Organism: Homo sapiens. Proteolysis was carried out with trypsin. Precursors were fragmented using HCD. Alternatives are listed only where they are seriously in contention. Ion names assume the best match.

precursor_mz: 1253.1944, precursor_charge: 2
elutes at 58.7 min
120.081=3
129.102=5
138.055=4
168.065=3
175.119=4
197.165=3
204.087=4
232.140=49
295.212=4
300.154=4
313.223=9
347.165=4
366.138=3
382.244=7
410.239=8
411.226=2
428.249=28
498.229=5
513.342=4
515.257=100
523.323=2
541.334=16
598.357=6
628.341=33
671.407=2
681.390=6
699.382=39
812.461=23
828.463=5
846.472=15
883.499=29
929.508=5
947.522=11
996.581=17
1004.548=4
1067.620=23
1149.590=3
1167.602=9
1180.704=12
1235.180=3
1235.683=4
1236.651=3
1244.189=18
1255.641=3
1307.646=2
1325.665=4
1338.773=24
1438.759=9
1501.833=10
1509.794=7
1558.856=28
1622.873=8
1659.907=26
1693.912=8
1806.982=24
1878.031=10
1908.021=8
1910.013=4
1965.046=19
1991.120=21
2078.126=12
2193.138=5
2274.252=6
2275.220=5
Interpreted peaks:
175.119: y(1)
232.140: y(2)
347.165: y(3)
515.257: y(5)
628.341: y(6)
699.382: y(7)
812.461: y(8)
883.499: y(9)
996.581: y(10)
1067.620: y(11)
1180.704: y(12)
1338.773: y(14)
1501.833: y(15)
1558.856: y(16)
1659.907: y(17)
1908.021: y(19)
1965.046: y(20)
2078.126: y(21)
2193.138: y(22)
313.223: b(3)
428.249: b(4)
541.334: b(5)
598.357: b(6)
846.472: b(8)
947.522: b(9)
1004.548: b(10)
1167.602: b(11)
1325.665: b(13)
1438.759: b(14)
1509.794: b(15)
1622.873: b(16)
1693.912: b(17)
1806.982: b(18)
1878.031: b(19)
1991.120: b(20)
2274.252: b(23)
498.229: y(5)-NH3
295.212: b(3)-H2O
410.239: b(4)-H2O
411.226: b(4)-NH3
523.323: b(5)-H2O
681.390: b(7)-H2O
828.463: b(8)-H2O
929.508: b(9)-H2O
1149.590: b(11)-H2O
513.342: a(5)
1244.189: p-H2O 2+
300.154: internal ALD
120.081: imm. F
Proposed peptide: KALDLGTFTGYSALALALALPADGR (0.99)
Formula: C114H185N29O34 | Theoretical neutral mass: 2504.3639 Da | Precursor mass error: +4.1 ppm | Backbone bonds with an ion: 19 of 24 | Source protein: Catechol O-methyltransferase domain-containing protein 1 (COMTD1, Q86VU5) | Position in protein: 105-129 | Precursor neutral mass: 2504.374 Da | Order taken from the database: K1-L3, T7-F8, S12-A13, P21-A22